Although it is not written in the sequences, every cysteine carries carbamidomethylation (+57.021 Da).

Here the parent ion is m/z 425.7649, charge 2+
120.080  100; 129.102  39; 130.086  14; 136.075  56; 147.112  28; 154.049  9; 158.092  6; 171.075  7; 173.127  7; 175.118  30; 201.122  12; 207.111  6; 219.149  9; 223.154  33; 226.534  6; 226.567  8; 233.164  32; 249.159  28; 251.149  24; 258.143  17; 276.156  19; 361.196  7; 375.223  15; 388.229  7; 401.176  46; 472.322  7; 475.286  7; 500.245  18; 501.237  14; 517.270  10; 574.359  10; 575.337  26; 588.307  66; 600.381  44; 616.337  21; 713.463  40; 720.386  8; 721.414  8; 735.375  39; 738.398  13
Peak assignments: 158.092 [y1-NH3]; 175.118 [y1]; 223.154 [a2]; 251.149 [b2]; 600.381 [y5]; 713.463 [y6]
Hits:
- HIVNIVR | 90%
Elemental formula: C38H67N13O9
Error: -3.8 ppm
Explained intensity: 20%
Bond coverage: 3 of 6
Protein: Endonuclease MutS2 (mutS2, H9UAQ2)
Protein's organism: Fervidobacterium pennivorans
Peptide ends: one end was not made by the enzyme

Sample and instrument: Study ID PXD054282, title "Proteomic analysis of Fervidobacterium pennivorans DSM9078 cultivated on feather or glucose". The sample material stems from Fervidobacterium pennivorans DSM 9078. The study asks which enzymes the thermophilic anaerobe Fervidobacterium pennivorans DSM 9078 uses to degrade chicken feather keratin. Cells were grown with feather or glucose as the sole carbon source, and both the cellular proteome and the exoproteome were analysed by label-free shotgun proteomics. The sample: strain: DSM 9078; genome: CP003260. Cleaved with trypsin. Spectrometer: Orbitrap Exploris 480.